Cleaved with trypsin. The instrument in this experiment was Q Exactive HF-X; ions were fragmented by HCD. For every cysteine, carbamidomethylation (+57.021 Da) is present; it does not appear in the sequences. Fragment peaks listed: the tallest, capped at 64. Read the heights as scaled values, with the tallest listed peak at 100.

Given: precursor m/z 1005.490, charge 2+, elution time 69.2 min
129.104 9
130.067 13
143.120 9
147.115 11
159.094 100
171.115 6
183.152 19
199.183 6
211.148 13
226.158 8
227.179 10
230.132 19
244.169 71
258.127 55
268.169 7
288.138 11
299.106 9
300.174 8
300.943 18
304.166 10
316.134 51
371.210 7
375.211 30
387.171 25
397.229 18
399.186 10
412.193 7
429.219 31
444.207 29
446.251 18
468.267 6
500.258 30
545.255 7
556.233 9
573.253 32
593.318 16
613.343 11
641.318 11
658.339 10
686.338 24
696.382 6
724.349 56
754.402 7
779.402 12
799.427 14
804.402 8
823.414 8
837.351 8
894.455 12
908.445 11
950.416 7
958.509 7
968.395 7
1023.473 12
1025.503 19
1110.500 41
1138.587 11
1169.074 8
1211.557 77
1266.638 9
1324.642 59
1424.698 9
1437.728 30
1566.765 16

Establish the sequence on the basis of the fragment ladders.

At charge 2+, a precursor m/z of 1005.490 gives a neutral mass of 2008.965 Da.

y fragments, read from the C-terminus, starting with one water and one proton (19.018):
y1 147.115: +128.097 = K
y2 244.169: +97.054 = P
y3 375.211: +131.042 = M
y4 446.251: +71.040 = A
y5 593.318: +147.067 = F
y6 779.402: +186.084 = W
y7 908.445: +129.043 = E
y8 1023.473: +115.028 = D
y9 1110.500: +87.027 = S
y10 1211.557: +101.057 = T
y11 1324.642: +113.085 = L/I
y12 1437.728: +113.086 = L/I
y13 1566.765: +129.037 = E
Delta mass, final y ion to intact peptide (MH+): 443.21 = a gap of unknown composition

The b ladder begins at 1.007 (a proton) and is read from the N-terminus:
b2 258.127: +257.120 = a gap that fits A + W, or E + K, or E + Q (order open)
b3 444.207: +186.080 = W
b4 573.253: +129.046 = E
b5 686.338: +113.085 = L/I
b6 799.427: +113.089 = L/I

These steps get as far as (257.120 Da)WELLTSDEWFAMPK, leaving the gaps open. Each L may be isoleucine.

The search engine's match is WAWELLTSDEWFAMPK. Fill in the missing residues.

257.120 = WA (calculated 257.116)
Peptide mass: 2008.939 Da (calculated).

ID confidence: firm
Peak identities:
147.115 y1
244.169 y2
375.211 y3
446.251 y4
593.318 y5
779.402 y6
908.445 y7
1023.473 y8
1110.500 y9
1211.557 y10
1324.642 y11
1437.728 y12
1566.765 y13
258.127 b2
444.207 b3
573.253 b4
686.338 b5
799.427 b6
129.104 y1-H2O
226.158 y2-H2O
429.219 y4-NH3
230.132 a2
545.255 a4
658.339 a5
199.183 internal-LL-CO
227.179 internal-LL
288.138 internal-WE-CO
316.134 internal-WE
387.171 internal-AWE
500.258 internal-AWEL
159.094 Imm-W